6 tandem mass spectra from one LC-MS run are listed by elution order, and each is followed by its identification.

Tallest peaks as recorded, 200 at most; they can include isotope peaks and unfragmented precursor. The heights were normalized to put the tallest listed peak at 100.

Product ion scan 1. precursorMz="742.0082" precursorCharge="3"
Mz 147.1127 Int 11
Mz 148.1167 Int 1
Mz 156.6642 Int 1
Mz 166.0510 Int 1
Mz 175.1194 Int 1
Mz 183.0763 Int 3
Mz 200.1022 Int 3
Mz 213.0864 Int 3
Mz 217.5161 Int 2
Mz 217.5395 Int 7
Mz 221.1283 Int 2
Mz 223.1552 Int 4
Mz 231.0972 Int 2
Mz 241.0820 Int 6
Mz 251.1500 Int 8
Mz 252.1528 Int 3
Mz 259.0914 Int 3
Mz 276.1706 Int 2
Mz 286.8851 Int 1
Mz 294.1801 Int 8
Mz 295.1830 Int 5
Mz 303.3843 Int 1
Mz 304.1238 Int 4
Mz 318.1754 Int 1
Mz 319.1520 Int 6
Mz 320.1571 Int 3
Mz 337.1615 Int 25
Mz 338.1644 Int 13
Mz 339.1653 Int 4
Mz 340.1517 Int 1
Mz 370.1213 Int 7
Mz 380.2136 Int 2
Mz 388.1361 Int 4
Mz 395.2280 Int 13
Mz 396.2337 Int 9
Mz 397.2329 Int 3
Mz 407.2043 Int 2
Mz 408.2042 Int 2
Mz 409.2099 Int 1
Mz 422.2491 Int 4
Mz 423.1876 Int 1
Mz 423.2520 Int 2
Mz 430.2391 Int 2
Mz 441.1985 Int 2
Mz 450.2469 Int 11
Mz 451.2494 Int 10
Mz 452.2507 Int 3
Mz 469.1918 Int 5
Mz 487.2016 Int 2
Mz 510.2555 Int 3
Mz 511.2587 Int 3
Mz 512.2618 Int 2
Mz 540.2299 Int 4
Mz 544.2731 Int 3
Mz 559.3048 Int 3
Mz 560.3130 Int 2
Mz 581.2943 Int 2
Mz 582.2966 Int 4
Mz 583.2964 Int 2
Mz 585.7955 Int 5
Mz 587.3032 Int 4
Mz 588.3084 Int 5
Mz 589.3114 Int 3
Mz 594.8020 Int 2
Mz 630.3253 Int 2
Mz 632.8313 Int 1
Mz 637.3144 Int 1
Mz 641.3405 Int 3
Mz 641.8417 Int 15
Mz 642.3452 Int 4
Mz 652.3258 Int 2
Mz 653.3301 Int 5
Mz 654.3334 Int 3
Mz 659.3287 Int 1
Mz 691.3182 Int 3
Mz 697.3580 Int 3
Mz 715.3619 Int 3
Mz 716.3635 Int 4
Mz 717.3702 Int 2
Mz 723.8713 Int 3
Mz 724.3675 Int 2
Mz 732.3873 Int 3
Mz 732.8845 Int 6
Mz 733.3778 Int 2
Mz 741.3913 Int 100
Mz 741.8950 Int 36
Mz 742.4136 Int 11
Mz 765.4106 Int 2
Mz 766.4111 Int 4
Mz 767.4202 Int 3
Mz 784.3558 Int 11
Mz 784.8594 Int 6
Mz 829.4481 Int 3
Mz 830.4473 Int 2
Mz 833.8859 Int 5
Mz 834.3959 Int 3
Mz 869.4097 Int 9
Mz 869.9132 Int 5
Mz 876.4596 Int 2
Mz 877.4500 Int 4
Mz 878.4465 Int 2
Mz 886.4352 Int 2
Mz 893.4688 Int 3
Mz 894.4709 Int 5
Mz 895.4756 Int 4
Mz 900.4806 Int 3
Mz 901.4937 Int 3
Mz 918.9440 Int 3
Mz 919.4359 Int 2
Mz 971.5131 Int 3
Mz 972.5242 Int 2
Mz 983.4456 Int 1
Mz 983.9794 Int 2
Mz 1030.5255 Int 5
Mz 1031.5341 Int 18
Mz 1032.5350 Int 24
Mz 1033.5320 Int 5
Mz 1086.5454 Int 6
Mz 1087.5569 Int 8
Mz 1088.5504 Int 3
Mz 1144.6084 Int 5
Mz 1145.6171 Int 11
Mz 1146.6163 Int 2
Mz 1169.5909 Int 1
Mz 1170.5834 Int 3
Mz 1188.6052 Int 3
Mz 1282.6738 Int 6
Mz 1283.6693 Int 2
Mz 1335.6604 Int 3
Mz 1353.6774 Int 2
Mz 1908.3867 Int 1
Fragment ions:
y1+ +R	175.1194
y4+ +TGP	430.2391
y6+ +AE	630.3253
y14++	691.3182
y16++ +GE	784.3558
y17++ +V	833.8859
y18++ +A	869.4097
y19++ +V	918.9440
b2+ +EE	259.0914
b3+ +E	388.1361
b4+ +V	487.2016
b2-H2O+	241.0820
b3-H2O+	370.1213
b4-H2O+	469.1918
b5-H2O+	540.2299
a2+	231.0972
y16++ isotope	784.8594
y18++ isotope	869.9132
Peptide candidates:
  EEEVAVGEGPGPRGDDAETGPR | very likely
PTMs: none
Calculated monoisotopic mass: 2223.0040 Da
Error: -0.5 ppm

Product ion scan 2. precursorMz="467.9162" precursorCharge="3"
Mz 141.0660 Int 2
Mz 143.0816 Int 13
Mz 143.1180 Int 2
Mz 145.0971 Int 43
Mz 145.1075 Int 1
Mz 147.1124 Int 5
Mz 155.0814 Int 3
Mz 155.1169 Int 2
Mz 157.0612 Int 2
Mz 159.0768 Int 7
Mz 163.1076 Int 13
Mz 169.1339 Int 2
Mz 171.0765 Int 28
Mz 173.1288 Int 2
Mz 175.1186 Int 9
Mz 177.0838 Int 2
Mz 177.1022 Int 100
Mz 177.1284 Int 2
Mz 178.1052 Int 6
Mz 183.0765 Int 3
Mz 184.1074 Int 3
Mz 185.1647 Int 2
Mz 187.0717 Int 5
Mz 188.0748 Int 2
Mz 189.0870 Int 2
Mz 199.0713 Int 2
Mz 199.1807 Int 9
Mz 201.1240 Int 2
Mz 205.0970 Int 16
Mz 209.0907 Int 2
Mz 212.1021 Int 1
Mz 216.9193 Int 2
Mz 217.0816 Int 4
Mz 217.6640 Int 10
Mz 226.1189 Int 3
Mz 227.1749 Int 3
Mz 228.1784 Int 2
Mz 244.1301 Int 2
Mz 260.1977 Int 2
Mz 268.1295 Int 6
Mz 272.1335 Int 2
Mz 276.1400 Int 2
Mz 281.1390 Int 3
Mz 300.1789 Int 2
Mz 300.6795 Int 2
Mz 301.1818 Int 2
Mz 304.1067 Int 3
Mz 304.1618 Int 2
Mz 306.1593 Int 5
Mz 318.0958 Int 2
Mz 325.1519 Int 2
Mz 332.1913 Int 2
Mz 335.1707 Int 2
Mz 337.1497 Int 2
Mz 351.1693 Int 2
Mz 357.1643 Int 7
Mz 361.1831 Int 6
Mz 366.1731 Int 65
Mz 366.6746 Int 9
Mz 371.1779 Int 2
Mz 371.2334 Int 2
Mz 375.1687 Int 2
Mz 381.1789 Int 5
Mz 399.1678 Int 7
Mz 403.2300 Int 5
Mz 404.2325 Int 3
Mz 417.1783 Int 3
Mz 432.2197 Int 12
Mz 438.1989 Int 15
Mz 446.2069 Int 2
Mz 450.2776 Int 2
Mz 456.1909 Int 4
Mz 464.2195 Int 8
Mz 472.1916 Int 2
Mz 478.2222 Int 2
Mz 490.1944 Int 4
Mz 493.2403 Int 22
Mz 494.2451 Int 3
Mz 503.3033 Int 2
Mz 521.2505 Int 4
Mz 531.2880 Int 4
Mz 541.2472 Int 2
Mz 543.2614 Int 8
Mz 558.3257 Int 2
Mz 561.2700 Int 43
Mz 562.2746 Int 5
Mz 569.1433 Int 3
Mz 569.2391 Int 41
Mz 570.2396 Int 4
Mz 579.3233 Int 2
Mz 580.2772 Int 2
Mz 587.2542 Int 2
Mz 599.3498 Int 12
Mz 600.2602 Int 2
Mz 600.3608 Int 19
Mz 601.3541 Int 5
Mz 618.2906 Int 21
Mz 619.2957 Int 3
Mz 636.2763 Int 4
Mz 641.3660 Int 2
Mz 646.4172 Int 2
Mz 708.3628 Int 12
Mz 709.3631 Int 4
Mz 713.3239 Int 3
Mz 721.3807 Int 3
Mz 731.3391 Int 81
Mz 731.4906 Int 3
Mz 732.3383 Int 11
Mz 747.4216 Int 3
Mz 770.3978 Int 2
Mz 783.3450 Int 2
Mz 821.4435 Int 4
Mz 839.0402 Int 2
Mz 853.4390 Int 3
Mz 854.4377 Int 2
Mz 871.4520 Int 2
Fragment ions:
y1+ +R	175.1186
y2+ +E	304.1618
y3+ +G	361.1831
y4+ +A	432.2197
y5+ +V	531.2880
y9+++	335.1707
b5+	641.3660
b6+ +E	770.3978
b7+ +T	871.4520
b7-H2O+	853.4390
b7-H2O+ isotope	854.4377
Peptide candidates:
  IRELEETVAGER | very likely
PTMs: none
Calculated monoisotopic mass: 1400.7260 Da
Error: +0.6 ppm
Species: Bos taurus

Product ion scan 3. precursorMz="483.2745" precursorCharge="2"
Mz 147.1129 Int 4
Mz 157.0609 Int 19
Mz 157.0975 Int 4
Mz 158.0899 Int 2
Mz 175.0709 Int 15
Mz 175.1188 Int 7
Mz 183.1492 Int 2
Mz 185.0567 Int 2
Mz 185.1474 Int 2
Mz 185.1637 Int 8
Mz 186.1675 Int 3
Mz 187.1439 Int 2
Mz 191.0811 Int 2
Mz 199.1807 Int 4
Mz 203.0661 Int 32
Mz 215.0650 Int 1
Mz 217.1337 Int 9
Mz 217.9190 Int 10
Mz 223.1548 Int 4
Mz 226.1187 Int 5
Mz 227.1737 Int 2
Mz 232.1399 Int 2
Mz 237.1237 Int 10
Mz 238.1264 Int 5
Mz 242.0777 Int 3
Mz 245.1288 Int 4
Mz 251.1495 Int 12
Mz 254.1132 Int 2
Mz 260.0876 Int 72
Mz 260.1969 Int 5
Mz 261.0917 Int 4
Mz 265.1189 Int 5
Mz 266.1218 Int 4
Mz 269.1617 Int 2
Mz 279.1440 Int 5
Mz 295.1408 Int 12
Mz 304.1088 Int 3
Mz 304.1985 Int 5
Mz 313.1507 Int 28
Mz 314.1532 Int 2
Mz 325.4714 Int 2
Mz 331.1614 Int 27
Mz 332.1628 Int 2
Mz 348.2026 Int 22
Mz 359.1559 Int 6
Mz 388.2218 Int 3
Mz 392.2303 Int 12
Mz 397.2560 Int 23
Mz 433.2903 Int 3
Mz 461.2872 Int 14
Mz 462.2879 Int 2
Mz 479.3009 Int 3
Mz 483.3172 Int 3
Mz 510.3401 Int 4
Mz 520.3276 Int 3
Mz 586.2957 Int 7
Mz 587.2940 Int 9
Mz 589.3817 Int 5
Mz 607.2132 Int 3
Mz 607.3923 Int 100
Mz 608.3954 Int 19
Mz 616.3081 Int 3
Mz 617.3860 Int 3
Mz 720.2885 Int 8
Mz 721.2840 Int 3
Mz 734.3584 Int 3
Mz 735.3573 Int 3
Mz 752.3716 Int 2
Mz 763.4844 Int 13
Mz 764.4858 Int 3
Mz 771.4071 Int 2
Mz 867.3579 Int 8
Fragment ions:
y1+ +K	147.1129
y2+ +L	260.1969
y3+ +H	397.2560
y4+ +I	510.3401
y5+ +P	607.3923
y5++	304.1985
y7+ +GV	763.4844
b2+ +SD	203.0661
b3+ +G	260.0876
b4+ +V	359.1559
b2-H2O+	185.0567
b3-H2O+	242.0777
a2+	175.0709
a4+	331.1614
GV internal	157.0975
IH-CO internal	223.1548
IH internal	251.1495
PIH internal	348.2026
PIHL internal	461.2872
b3+ isotope	261.0917
a4+ isotope	332.1628
PIHL internal isotope	462.2879
y5+ isotope	608.3954
y7+ isotope	764.4858
Peptide candidates:
  SDGVPIHLK | near certain
PTMs: none
Calculated monoisotopic mass: 964.5342 Da
Error: +0.3 ppm
Species: Bos taurus

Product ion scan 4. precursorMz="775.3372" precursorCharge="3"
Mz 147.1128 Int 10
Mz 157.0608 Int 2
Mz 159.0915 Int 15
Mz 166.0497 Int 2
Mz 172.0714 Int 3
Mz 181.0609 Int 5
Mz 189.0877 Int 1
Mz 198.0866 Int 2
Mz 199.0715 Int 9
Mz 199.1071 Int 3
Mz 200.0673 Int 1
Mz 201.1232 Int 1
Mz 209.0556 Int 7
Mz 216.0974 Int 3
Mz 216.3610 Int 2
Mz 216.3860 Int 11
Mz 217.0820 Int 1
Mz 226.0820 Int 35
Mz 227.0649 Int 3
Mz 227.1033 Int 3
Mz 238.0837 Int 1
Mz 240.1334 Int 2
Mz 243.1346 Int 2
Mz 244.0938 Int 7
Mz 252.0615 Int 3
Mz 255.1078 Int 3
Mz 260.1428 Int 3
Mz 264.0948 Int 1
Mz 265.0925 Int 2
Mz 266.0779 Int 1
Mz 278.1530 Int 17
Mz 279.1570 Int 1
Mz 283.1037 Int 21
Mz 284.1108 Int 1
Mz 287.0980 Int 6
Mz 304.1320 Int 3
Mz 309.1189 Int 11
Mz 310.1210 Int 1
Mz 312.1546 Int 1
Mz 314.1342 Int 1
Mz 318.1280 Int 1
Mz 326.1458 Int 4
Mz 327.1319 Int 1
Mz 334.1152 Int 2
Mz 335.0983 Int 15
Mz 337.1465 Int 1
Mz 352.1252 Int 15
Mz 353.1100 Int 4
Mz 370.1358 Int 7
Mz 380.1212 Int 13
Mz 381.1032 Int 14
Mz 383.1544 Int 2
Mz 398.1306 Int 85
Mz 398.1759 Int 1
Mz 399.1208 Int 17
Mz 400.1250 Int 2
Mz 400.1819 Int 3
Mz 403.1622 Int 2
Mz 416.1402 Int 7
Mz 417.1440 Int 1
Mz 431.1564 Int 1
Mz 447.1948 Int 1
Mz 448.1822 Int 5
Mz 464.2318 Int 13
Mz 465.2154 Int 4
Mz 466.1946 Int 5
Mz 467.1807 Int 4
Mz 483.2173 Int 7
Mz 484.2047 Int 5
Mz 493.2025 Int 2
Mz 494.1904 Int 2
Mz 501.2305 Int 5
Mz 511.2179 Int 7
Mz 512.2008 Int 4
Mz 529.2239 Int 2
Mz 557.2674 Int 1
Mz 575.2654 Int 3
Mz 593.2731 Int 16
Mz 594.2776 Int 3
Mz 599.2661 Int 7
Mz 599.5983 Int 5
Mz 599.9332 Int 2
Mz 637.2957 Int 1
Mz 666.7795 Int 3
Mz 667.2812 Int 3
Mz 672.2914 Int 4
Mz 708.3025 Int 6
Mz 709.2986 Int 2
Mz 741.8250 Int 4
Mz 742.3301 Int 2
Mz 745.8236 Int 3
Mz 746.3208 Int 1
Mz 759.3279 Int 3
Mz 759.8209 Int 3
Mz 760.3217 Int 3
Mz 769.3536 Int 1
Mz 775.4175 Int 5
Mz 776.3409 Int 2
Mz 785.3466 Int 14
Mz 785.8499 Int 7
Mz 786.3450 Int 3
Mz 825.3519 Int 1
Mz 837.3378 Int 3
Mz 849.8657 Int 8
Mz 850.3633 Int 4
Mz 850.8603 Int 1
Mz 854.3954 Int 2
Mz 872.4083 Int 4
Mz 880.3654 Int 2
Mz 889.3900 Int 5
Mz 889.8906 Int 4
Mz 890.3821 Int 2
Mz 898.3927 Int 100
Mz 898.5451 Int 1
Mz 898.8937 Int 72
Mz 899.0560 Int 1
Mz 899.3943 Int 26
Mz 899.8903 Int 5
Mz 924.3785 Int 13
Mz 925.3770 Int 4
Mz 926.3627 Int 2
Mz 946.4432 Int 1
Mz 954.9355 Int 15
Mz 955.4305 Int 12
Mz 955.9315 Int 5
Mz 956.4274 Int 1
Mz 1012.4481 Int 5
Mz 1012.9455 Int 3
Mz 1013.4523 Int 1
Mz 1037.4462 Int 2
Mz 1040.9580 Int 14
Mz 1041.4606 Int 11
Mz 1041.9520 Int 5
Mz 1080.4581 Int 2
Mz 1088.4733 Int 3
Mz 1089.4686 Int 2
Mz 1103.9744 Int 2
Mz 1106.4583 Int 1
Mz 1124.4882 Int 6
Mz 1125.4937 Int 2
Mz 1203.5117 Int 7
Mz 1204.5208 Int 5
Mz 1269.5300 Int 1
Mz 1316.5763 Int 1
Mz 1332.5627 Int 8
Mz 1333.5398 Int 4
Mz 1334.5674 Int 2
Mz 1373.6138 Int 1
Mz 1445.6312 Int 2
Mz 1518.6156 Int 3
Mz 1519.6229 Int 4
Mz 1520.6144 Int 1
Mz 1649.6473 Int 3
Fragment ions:
y1+ +K	147.1128
y2+ +M	278.1530
y3+ +W	464.2318
y4+ +E	593.2731
y5+ +D	708.3025
y6+ +E	837.3378
y7+ +S	924.3785
y9+ +SL	1124.4882
y12++ +SRD	741.8250
y13++ +S	785.3466
y14++ +E	849.8657
y15++ +P	898.3927
y16++ +L	954.9355
y17++ +D	1012.4481
y18++ +G	1040.9580
b2+ +EN	244.0938
b4+ +GD	416.1402
b5+ +L	529.2239
y2-H2O+	260.1428
y4-H2O+	575.2654
y15-H2O++	889.3900
b2-H2O+	226.0820
b2-NH3+	227.0649
b3-H2O+	283.1037
b4-H2O+	398.1306
b5-H2O+	511.2179
b5-NH3+	512.2008
b12-H2O+	1269.5300
a2+	216.0974
a5+	501.2305
NG internal	172.0714
ES-CO internal	189.0877
ES-H2O internal	199.0715
PE-CO internal	199.1071
SL internal	201.1232
ES internal	217.0820
PE internal	227.1033
NGD internal	287.0980
PES internal	314.1342
WM internal	318.1280
NGDL internal	400.1819
DEW internal	431.1564
PESSR internal	557.2674
PESSRD internal	672.2914
imm. W	159.0915
y2+ isotope	279.1570
b4+ isotope	417.1440
y4+ isotope	594.2776
y12++ isotope	742.3301
y13++ isotope	785.8499
y13++ 2nd isotope	786.3450
y14++ isotope	850.3633
y14++ 2nd isotope	850.8603
y15-H2O++ isotope	889.8906
y15++ isotope	898.8937
y15++ 2nd isotope	899.3943
y15++ 3rd isotope	899.8903
y7+ isotope	925.3770
y16++ isotope	955.4305
y16++ 2nd isotope	955.9315
y16++ 3rd isotope	956.4274
y17++ isotope	1012.9455
y17++ 2nd isotope	1013.4523
y18++ isotope	1041.4606
y9+ isotope	1125.4937
Peptide candidates:
  ENGDLPESSRDSLSEDEWMK | near certain
PTMs: none
Calculated monoisotopic mass: 2322.9910 Da
Error: -0.5 ppm
Species: Bos taurus

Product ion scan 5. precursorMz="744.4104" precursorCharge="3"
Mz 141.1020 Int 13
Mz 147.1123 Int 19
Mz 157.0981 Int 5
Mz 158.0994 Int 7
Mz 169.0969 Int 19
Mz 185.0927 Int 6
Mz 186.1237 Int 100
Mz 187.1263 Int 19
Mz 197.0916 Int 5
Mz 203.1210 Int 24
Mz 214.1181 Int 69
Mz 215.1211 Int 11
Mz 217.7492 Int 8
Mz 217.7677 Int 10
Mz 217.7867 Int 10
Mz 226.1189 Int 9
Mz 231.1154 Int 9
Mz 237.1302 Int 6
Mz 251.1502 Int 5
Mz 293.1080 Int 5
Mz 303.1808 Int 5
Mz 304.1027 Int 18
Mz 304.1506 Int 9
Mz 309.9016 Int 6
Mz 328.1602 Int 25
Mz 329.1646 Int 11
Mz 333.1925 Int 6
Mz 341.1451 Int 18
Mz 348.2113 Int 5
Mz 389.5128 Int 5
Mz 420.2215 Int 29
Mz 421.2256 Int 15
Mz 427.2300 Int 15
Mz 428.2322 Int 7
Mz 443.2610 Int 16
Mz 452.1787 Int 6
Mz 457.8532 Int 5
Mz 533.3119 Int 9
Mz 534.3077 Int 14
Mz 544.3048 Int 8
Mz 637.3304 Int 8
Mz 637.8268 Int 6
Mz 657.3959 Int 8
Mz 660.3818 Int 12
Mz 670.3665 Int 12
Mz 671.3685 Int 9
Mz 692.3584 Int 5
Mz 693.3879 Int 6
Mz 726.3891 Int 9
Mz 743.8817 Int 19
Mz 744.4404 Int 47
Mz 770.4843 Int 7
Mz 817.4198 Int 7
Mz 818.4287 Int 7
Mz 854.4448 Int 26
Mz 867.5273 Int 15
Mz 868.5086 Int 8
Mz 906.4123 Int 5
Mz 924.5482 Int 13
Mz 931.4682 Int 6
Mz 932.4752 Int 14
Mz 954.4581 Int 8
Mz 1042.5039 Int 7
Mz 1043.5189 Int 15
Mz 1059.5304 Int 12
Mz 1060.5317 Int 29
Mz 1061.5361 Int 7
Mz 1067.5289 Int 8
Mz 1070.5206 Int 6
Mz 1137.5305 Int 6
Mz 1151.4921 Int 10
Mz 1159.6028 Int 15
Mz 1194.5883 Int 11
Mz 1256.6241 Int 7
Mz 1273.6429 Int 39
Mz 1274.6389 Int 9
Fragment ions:
y1+ +K	147.1123
y4+ +PQA	443.2610
y5+ +T	544.3048
y6+ +I	657.3959
y7+ +L	770.4843
y8+ +P	867.5273
y9+ +G	924.5482
b7+	726.3891
b8+ +Q	854.4448
b12+	1194.5883
Peptide candidates:
  LRVNAGDQPGADLGPLITPQAK | very likely
PTMs: none
Calculated monoisotopic mass: 2230.2070 Da
Error: +1.1 ppm
Species: Bos taurus

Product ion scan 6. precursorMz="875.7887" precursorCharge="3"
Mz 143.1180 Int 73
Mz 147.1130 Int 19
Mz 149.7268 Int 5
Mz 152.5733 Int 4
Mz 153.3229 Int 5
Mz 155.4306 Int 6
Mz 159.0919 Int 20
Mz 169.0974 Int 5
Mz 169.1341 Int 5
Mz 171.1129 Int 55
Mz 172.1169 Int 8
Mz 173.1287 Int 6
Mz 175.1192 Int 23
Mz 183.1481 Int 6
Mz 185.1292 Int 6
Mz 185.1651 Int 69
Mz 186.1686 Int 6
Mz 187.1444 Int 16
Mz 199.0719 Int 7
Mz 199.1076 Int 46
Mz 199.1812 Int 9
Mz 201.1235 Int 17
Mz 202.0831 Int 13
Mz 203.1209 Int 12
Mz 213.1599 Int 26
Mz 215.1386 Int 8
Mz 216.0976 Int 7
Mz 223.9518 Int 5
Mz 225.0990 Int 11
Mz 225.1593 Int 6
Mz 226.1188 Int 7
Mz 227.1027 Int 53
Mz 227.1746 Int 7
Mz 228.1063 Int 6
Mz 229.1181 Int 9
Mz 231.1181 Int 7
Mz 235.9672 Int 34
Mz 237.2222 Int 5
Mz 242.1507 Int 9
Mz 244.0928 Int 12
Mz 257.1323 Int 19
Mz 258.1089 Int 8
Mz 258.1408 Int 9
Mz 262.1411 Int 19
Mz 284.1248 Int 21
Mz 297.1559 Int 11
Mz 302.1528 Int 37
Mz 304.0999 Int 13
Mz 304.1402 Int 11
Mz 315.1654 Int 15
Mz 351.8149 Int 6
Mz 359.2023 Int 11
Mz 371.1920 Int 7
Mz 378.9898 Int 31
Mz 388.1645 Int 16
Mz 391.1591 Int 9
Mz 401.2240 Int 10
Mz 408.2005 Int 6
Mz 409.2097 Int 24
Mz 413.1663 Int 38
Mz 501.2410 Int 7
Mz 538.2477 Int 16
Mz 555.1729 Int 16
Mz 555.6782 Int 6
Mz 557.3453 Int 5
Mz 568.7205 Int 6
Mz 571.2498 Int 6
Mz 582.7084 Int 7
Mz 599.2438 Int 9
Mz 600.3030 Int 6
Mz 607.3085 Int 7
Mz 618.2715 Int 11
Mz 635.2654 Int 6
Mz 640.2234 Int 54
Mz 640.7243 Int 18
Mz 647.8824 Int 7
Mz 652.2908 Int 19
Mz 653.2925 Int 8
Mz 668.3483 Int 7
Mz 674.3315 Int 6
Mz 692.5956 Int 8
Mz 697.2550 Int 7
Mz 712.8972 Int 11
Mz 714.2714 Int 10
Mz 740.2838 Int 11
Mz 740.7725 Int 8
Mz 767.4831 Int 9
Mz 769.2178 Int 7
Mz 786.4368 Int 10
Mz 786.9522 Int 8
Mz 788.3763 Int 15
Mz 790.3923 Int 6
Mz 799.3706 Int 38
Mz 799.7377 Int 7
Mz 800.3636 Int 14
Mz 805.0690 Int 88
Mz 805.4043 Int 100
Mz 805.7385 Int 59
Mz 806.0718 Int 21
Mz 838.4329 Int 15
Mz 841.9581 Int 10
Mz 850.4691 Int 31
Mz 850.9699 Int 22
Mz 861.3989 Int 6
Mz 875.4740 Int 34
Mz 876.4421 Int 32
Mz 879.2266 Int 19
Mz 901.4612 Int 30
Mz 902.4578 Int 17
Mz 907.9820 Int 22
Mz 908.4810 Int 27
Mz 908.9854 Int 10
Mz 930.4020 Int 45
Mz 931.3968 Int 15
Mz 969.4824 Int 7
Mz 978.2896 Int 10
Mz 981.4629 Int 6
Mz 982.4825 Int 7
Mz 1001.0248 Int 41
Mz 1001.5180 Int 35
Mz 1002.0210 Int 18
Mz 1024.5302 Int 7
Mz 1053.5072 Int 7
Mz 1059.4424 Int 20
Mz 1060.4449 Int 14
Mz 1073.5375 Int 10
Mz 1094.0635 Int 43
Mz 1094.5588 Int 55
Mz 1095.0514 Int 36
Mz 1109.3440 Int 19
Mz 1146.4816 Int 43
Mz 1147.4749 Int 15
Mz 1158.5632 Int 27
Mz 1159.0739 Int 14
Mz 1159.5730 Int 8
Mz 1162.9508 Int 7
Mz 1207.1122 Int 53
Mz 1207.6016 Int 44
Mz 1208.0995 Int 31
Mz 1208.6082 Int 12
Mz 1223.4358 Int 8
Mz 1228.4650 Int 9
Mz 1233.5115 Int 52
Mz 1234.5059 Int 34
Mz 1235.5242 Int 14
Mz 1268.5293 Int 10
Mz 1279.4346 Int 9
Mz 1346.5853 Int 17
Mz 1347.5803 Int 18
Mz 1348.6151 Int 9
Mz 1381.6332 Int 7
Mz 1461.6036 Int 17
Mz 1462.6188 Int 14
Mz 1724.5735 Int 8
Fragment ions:
y1+ +R	175.1192
y5+	557.3453
y7+ +PL	767.4831
y13++	712.8972
y14++ +F	786.4368
y15++ +Q	850.4691
y16++ +D	907.9820
y17++ +W	1001.0248
y19++ +GE	1094.0635
y20++ +E	1158.5632
y21++ +P	1207.1122
y21+++	805.0690
b2+ +IV	213.1599
y15-NH3++	841.9581
b6-H2O+	607.3085
b17-H2O++	969.4824
a2+	185.1651
GAL internal	242.1507
PEG internal	284.1248
DQF internal	391.1591
PEGE internal	413.1663
PEGEW internal	599.2438
PEGEWD internal	714.2714
imm. W	159.0919
a2+ isotope	186.1686
y21+++ isotope	805.4043
y21+++ 2nd isotope	805.7385
y21+++ 3rd isotope	806.0718
y15++ isotope	850.9699
y16++ isotope	908.4810
y16++ 2nd isotope	908.9854
y17++ isotope	1001.5180
y17++ 2nd isotope	1002.0210
y19++ isotope	1094.5588
y19++ 2nd isotope	1095.0514
y20++ isotope	1159.0739
y20++ 2nd isotope	1159.5730
Peptide candidates:
  IVPEGEWDQFMGALREPLPATLR | very likely
PTMs: none
Calculated monoisotopic mass: 2624.3421 Da
Error: +0.8 ppm
Species: Bos taurus

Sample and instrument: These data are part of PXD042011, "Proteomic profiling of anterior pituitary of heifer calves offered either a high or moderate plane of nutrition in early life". Taxon: Bos taurus. Protease used: trypsin. Tandem mass spectra were obtained on Q Exactive HF by means of HCD fragmentation.